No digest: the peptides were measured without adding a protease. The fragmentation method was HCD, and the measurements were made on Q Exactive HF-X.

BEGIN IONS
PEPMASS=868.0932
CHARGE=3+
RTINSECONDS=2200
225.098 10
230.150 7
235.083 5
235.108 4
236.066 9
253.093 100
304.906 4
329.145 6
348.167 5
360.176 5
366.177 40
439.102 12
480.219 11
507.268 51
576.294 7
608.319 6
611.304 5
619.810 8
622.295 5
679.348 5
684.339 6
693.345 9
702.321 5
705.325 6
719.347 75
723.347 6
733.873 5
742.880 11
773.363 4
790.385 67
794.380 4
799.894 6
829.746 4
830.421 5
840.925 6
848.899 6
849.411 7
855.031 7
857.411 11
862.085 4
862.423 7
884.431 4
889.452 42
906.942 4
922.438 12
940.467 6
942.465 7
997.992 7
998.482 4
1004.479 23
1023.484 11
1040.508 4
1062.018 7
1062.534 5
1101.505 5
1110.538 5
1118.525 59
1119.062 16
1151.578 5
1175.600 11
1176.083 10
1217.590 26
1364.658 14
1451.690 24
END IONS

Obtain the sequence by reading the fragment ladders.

The precursor's neutral mass is 2601.258 Da, given m/z 868.0932 and charge 3+.

y ladder from the C-terminus, baseline water + proton = 19.018:
y? 507.268: +488.250 = an unassigned stretch
y? 622.295: +115.027 = D
y? 719.347: +97.052 = P
y? 790.385: +71.038 = A
y? 889.452: +99.067 = V
y? 1004.479: +115.027 = D
y? 1118.525: +114.046 = N
y? 1217.590: +99.065 = V
y? 1364.658: +147.068 = F
y? 1451.690: +87.032 = S
Beyond the last y ion, up to the whole peptide (MH+): 1150.58 = an unassigned stretch

b-ion ladder, read starting at the N-terminus, from a single proton (1.007):
b2 253.093: +252.086 = a mass that would fit D + H
b3 366.177: +113.084 = L/I
b4 480.219: +114.042 = N
b5 608.319: +128.100 = K
b6 723.347: +115.028 = D
b7 794.380: +71.033 = A
b8 922.438: +128.058 = Q
b9 1023.484: +101.046 = T
b10 1151.578: +128.094 = K

What the steps support is [252.086 Da]LNKDAQTKSFVNDVAPD[488.250 Da]; they leave the rest open. Any L could be I.

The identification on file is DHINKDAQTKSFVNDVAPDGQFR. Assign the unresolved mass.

DH accounts for the 252.086 gap (calc. 252.086).
GQFR accounts for the 488.250 gap (calc. 488.250).
Its calculated mass is 2601.257 Da, and the precursor gives 2601.258.

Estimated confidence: confident
Explained peaks: y4 (507.27) | y5 (622.30) | y6 (719.35) | y6 2+ (360.18) | y7 (790.39) | y8 (889.45) | y9 (1004.48) | y10 (1118.53) | y11 (1217.59) | y12 (1364.66) | y13 (1451.69) | y15 2+ (840.93) | y17 2+ (940.47) | y18 2+ (997.99) | y20 2+ (1119.06) | y21 2+ (1175.60) | y22 3+ (829.75) | b2 (253.09) | b3 (366.18) | b4 (480.22) | b5 (608.32) | b6 (723.35) | b7 (794.38) | b8 (922.44) | b9 (1023.48) | b10 (1151.58) | b10 2+ (576.29) | b11 2+ (619.81) | b12 2+ (693.35) | b13 2+ (742.88) | b14 2+ (799.89) | b15 2+ (857.41) | b16 2+ (906.94) | b17 2+ (942.47) | y6-NH3 (702.32) | y7-NH3 (773.36) | y10-NH3 (1101.51) | y20-NH3 2+ (1110.54) | b2-H2O (235.08) | b3-H2O (348.17) | b6-H2O (705.33) | b12-H2O 2+ (684.34) | b13-H2O 2+ (733.87) | b15-NH3 2+ (848.90) | a2 (225.10) | precursor-H2O 3+ (862.09) | precursor-NH3 3+ (862.42) | TK internal (230.15) | SF internal (235.11) | VND internal (329.15)